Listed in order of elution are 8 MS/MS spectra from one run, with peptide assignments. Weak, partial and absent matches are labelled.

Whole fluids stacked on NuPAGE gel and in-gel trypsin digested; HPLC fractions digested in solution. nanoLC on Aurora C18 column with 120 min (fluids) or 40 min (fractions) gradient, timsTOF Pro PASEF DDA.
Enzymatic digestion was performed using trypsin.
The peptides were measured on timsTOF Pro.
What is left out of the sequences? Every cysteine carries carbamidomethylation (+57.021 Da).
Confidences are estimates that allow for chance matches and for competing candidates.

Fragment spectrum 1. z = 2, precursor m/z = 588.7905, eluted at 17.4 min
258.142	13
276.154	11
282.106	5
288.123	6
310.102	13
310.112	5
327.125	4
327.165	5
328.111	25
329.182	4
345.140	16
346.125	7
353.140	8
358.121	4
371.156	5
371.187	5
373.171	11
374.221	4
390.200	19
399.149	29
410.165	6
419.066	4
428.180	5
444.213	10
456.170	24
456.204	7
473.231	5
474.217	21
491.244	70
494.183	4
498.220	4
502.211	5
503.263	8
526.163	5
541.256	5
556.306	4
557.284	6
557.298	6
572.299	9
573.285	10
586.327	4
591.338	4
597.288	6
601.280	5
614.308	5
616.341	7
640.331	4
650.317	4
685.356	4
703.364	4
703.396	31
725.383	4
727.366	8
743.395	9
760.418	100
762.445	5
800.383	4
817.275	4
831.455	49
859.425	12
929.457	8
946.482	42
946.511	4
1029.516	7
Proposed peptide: ETDAGIVTNEK (0.99)
Calculated mass: 1175.5670 Da
Explained intensity: 69%
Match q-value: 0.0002
Ions assigned: 760.42 y7, 491.24 y4, 831.46 y8, 946.48 y9, 703.40 y6, 399.15 b4-H2O, 328.11 b3-H2O, 456.17 b5-H2O, 474.22 y4-NH3, 390.20 y3, 345.14 int(TNE), 258.14 y2-H2O, 373.17 y3-NH3, 276.15 y2, 573.29 y5-NH3, 572.30 y5-H2O, 743.40 y7-NH3, 929.46 y9-NH3, 346.13 b3, 1029.52 y10-H2O, 473.23 y4-H2O

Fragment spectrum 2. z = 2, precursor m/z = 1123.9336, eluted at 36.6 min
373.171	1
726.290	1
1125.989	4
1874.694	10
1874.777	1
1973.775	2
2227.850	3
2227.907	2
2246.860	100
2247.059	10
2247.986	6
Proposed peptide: TGDVPCDESTACLDGTTCCK (0.60) / something unlisted (0.40)
Ions assigned: 2246.86 precursor, 1874.69 y16, 1973.78 y17, 726.29 y6, 373.17 b4

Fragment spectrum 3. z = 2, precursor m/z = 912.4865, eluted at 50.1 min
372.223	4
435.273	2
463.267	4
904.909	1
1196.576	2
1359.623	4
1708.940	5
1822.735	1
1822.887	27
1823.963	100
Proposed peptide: DERPFIATPPVSAAPQK (0.60) / something unlisted (0.40)
Ions assigned: 1823.96 precursor, 1708.94 y16, 372.22 y3

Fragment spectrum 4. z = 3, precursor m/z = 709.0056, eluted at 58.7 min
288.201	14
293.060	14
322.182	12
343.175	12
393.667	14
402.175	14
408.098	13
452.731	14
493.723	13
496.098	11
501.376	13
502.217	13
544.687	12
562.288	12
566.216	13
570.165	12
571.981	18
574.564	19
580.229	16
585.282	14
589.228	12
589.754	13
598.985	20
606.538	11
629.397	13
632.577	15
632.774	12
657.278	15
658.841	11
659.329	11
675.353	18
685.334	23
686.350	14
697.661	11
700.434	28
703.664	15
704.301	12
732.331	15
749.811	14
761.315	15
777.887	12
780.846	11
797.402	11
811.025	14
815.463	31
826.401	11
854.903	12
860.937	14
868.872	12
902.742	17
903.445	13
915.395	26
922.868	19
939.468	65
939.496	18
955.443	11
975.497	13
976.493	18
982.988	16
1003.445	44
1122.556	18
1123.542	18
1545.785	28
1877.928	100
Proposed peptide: CSPPHPQQAFCDAEIVIR (0.90)
Calculated mass: 2123.9881 Da
Explained intensity: 34%
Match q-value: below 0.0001
Ions assigned: 1877.93 y16, 939.47 y16^2, 1003.45 b9, 815.46 y7, 700.43 y6, 1122.56 y9, 982.99 y17^2, 288.20 y2, 393.67 b7-H2O^2, 502.22 b9^2, 629.40 y5, 975.50 y8, 659.33 int(PHPQQA)

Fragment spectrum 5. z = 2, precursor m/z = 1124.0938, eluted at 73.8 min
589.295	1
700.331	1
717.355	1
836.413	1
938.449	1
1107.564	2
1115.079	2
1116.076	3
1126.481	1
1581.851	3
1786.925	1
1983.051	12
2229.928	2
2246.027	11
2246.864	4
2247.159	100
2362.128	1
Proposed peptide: YTPVQQGPLGVAVTYGGDSIPK (0.90)
Calculated mass: 2246.1583 Da
Explained intensity: 83%
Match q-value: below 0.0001
Ions assigned: 2247.16 precursor, 1983.05 y20, 1115.08 precursor-H2O^2, 1107.56 y11, 1786.93 y18, 700.33 b6-NH3, 717.36 b6, 836.41 y8, 589.30 b5

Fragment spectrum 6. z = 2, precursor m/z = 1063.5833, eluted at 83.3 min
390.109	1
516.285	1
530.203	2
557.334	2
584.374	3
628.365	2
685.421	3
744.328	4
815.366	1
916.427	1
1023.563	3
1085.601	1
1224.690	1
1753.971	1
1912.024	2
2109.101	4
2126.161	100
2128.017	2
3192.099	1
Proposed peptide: LTSALAAQFSIPIKFEYAR (0.90)
Calculated mass: 2125.1572 Da
Explained intensity: 82%
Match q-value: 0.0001
Ions assigned: 2126.16 precursor, 1023.56 y8, 557.33 b6, 628.37 b7, 1912.02 y17, 1085.60 b11-H2O, 1753.97 y15

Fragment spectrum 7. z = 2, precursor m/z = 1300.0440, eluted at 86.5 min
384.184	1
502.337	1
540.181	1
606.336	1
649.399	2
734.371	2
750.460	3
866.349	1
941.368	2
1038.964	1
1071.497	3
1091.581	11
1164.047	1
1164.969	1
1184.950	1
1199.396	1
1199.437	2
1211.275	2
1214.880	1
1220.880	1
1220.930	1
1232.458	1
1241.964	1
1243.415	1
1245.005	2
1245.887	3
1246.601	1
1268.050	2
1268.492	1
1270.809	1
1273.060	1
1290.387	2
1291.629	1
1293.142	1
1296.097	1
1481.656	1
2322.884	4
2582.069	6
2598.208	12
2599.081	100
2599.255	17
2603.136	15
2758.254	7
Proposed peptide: EFMDTM(ox)LGDCSGNEDMTFLTLR (0.55) / EFM(ox)DTMLGDCSGNEDMTFLTLR (0.05) / something unlisted (0.40)
Ions assigned for the leading candidate: 2599.08 precursor, 750.46 y6, 649.40 y5, 941.37 b8, 1268.05 precursor-CH4SO^2, 502.34 y4, 866.35 b7-H2O, 1038.96 y18^2

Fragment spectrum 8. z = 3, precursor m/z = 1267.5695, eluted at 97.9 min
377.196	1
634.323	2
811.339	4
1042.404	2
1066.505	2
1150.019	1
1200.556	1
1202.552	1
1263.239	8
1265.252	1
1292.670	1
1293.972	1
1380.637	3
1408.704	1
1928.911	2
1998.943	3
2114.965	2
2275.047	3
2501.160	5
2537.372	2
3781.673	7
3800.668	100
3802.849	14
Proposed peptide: ADGHM(ox)GNEFSTGLAVQALLAMGSQVQECASSMEAMR (0.55) / something unlisted (0.45)
Ions assigned: 3800.67 precursor, 811.34 y7, 2275.05 b23, 1928.91 b19, 1042.40 y9, 377.20 y3